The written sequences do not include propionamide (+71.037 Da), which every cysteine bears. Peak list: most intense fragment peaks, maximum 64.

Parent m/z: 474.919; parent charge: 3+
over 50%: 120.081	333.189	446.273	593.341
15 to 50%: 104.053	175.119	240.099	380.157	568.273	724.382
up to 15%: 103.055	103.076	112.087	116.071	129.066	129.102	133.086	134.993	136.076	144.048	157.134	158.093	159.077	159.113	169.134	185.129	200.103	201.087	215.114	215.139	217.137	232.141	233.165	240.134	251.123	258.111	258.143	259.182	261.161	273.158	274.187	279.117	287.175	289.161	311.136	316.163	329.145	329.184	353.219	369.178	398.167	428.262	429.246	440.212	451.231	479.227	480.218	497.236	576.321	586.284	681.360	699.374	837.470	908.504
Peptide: EQASVALMFLTGR
Chance of being right: 0.99
Elemental formula: C62H103N17O19S; Calculated mass: 1421.7337 Da; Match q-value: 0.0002; Precursor neutral mass: 1421.735 Da; Residues the ladder does not order: E1-Q2, S4-V5
Explained peaks: imm. M (104.053), imm. R-NH3 (112.087), imm. F (120.081), internal-AL-CO (157.134), y1-NH3 (158.093), internal-AS (159.077), y1 (175.119), internal-AL (185.129), internal-QA (200.103), y2-NH3 (215.114), internal-LT (215.139), y2 (232.141), internal-FL-CO (233.165), b2-H2O (240.099), internal-ASV-H2O (240.134), internal-MF-CO (251.123), b2 (258.111), internal-ASV (258.143), internal-FL (261.161), internal-MF (279.117), b3-H2O (311.136), y3-NH3 (316.163), b3 (329.145), internal-ASVA (329.184), y3 (333.189), b4-H2O (398.167), y4-H2O (428.262), y4-NH3 (429.246), y4 (446.273), b5-H2O (497.236), b6-H2O (568.273), y5-NH3 (576.321), b6 (586.284), y5 (593.341), b7-H2O (681.360), b7 (699.374), y6 (724.382), y7 (837.470), y8 (908.504)

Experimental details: Enzyme: trypsin. Tandem mass spectra were obtained on Q Exactive.